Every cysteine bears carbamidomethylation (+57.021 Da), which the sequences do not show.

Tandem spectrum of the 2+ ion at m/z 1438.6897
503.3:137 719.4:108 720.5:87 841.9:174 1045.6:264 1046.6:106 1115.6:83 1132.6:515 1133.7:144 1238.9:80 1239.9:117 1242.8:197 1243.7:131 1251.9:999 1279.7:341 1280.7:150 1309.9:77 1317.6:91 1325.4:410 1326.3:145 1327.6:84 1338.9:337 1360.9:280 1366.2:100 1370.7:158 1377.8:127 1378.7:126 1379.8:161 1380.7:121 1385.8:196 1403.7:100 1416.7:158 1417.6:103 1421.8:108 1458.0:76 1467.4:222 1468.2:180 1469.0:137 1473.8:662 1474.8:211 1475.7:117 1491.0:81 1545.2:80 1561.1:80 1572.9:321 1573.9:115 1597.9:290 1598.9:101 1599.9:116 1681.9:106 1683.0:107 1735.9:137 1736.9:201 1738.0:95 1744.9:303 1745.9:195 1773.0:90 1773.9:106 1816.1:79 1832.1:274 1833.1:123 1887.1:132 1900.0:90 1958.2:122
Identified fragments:
mz,ion
503.3,y5
1045.6,y10
1132.6,y11
1279.7,y12
1416.7,y13
1473.8,y14
1572.9,y15
1773.0,y17
1887.1,y18
1958.2,y19
1251.9,y24++
1325.4,y25++
1360.9,y26++
1403.7,b14
1597.9,b16
1744.9,b17
1115.6,y11-NH3
1385.8,b14-H2O
1046.6,y10 13C
1133.7,y11 13C
1280.7,y12 13C
1417.6,y13 13C
1474.8,y14 13C
1573.9,y15 13C
1598.9,b16 13C
1745.9,b17 13C
1773.9,y17 13C
ID: GVAFPTCVSANSIVGHFSPNSEDATALK
Certainty: good, 90%
Molecular formula: C125H194N34O42S; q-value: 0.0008; Source protein: Peptidase M24 domain-containing protein (CHLRE_13g604650v5, A8JAW4); Residues: 74-101; Residues whose order the peaks leave open: G1-V2, P5-S9, S12-I13, P19-D23, A24-K28

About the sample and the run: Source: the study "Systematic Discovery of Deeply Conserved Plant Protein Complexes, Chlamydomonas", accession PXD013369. The specimen is from Chlamydomonas reinhardtii. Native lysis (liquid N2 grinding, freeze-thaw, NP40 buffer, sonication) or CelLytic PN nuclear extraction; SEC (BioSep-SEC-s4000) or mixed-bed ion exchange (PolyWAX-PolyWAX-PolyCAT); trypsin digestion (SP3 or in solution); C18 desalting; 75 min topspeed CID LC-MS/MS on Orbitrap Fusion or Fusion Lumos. Sample conditions: run type: fraction series; strain: UTEX 2337 (cell wall-less); material: whole cells; extract: nuclear extract (CelLytic PN kit); method: size exclusion fractionation (BioSep-SEC-s4000), Orbitrap Fusion; fraction: 34. The digest was prepared with trypsin. Fragment m/z values are accurate only to about 0.5.